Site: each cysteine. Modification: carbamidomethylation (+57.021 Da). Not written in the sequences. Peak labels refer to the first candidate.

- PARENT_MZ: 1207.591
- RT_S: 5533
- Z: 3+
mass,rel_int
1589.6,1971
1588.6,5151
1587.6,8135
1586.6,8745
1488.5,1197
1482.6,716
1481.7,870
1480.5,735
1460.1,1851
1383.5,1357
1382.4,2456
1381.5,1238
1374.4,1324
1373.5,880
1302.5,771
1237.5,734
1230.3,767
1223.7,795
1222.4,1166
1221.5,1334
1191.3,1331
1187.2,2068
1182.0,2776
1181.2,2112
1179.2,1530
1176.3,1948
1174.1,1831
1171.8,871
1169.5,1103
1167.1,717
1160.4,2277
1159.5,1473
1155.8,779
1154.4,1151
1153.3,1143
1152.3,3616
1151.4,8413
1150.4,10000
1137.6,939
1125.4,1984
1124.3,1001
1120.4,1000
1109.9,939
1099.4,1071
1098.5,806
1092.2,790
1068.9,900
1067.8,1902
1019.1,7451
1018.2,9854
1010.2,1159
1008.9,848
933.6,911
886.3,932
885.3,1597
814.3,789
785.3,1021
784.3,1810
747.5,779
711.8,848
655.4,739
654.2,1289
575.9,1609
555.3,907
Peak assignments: no assignments
Possible peptides: no peptide assigned

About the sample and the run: The sample was digested using trypsin. Fragmentation type: CID. Low-resolution MS/MS; allow 0.5 m/z on fragment masses.